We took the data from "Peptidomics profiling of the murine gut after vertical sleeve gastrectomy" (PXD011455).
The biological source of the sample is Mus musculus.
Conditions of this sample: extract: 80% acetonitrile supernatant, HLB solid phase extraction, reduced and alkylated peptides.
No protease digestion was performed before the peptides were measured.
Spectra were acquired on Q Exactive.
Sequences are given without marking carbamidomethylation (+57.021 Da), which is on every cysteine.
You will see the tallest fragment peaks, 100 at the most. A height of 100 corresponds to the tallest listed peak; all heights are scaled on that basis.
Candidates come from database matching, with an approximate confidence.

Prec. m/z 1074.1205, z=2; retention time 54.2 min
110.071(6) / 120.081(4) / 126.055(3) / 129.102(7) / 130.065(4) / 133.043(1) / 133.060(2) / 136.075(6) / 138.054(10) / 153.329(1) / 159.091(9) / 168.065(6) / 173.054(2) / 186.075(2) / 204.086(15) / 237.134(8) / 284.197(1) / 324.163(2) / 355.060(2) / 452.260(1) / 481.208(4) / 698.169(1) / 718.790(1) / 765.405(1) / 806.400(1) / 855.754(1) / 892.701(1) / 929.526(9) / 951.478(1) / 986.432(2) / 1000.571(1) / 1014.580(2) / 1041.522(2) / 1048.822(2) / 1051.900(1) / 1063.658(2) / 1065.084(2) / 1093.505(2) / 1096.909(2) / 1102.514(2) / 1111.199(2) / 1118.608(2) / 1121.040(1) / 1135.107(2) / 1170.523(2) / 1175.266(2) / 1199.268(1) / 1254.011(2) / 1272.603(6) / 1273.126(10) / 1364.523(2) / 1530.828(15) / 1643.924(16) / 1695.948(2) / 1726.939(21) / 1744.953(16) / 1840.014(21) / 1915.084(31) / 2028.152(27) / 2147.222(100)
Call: VHSKPAREQLGVLDITIGLT [0.90]
Chemical formula: C95H163N27O29 | Mass error: +7.2 ppm | Intensity explained: 67% | Cleavages seen: 9 of 19 | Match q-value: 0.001 | From protein: Cytochrome c oxidase subunit 8A, mitochondrial (Cox8a, Q64445) | Species: Mus musculus | Neutral mass: 2146.226 Da | Residues the ladder does not order: V1-H2, P5-D14
Fragment annotation: 110.071 is imm. H, 237.134 is b2, 284.197 is internal-IGL, 324.163 is b3, 452.260 is b4, 929.526 is b17 2+, 1014.580 is b19 2+, 1530.828 is b14, 1643.924 is b15, 1695.948 is y16, 1726.939 is b16-H2O, 1744.953 is b16, 1840.014 is b17-H2O, 1915.084 is b18, 2028.152 is b19, 2147.222 is precursor